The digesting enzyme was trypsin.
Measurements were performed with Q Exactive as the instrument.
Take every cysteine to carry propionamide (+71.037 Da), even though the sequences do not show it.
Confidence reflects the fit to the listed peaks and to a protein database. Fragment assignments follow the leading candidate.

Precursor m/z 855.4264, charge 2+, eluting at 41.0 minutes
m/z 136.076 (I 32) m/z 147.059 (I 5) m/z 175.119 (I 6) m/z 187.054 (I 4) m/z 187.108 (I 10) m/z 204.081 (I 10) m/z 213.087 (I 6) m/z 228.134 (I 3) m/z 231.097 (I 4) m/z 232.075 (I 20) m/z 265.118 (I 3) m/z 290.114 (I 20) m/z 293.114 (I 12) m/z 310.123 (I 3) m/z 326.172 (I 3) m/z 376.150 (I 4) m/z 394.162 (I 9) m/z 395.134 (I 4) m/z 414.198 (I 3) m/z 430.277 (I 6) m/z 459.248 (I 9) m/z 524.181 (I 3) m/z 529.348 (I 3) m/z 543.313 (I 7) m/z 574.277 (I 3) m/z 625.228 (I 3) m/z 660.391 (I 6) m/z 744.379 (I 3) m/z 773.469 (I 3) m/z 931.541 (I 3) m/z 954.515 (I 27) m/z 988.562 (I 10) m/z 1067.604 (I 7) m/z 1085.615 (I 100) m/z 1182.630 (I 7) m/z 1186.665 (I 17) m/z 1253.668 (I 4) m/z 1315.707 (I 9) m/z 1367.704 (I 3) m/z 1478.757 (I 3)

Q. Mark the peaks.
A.
136.08	Y immonium
175.12	y1
204.08	a2
213.09	int(ET-H2O)
231.10	int(ET)
232.08	b2
265.12	int(YE-CO)
293.11	int(YE)
376.15	int(YET-H2O)
394.16	int(YET)
395.13	b3
430.28	y4
524.18	b4
529.35	y5
543.31	y11^2+
625.23	b5
660.39	y6
773.47	y7
931.54	y9
988.56	y10
1067.60	y11-H2O
1085.62	y11
1186.67	y12
1315.71	y13
1478.76	y14

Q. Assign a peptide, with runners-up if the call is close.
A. GCYETPGGTIMVAALR (confident)

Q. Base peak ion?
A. Ion y11 is the peak at m/z 1085.615: the last 11 residues (PGGTIMVAALR), charge 1+.

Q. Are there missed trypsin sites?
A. None present.